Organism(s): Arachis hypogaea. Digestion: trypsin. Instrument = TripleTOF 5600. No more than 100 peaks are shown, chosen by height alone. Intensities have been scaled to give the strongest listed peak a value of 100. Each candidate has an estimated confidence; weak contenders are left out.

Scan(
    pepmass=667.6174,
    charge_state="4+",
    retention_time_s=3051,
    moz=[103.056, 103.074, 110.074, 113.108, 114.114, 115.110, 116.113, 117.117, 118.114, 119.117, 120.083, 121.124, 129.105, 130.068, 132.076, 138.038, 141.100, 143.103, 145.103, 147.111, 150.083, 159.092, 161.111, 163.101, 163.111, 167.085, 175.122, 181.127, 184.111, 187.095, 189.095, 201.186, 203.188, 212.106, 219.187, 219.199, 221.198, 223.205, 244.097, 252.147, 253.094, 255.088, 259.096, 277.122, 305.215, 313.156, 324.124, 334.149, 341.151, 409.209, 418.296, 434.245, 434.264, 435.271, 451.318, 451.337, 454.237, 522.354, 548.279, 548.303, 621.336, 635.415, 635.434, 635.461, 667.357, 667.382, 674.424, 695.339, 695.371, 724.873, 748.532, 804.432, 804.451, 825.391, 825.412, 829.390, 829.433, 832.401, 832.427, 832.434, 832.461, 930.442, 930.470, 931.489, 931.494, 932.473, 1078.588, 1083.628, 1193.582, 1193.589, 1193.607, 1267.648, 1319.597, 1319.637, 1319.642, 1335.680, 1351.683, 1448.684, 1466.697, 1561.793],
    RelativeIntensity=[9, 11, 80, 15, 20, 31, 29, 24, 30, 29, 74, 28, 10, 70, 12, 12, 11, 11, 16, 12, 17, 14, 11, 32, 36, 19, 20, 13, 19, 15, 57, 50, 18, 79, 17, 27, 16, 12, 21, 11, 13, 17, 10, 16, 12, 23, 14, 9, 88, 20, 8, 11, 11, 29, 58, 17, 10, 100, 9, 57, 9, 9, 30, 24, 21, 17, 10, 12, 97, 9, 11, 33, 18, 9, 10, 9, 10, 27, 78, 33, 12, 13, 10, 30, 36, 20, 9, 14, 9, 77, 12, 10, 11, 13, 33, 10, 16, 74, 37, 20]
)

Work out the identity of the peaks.
y(1) at 451.318, y(2) at 522.354, y(3) at 635.434, y(4) at 748.532, b(1) at 434.264, b(2) at 548.303, b(3) at 695.371, b(4) at 832.427, b(5) at 931.494, b(7) at 1193.589, b(9) at 1466.697, b(9)-H2O at 1448.684, b(10)-H2O at 1561.793, a(4) at 804.432, H immonium at 110.074, W immonium at 159.092, cleaved tag at 305.215, tag reporter at 113.108, tag reporter at 114.114, tag reporter at 115.110, tag reporter at 116.113, tag reporter at 117.117, tag reporter at 118.114, tag reporter at 119.117

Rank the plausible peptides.
1) (+304.21)-ENFHVFDWSIPNELLAK(+304.21) 99%

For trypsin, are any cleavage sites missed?
Zero.

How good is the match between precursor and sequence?
Referenced to the computed m/z of 667.6152, the error is +3.3 ppm.

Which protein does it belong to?
NADP-dependent oxidoreductase domain-containing protein (Ahy_B04g072631, A0A444ZNL5), residues 265 to 281 (shared; other genes: 1).

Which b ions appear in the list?
b1, b2, b3, b4, b5, b7 and b9.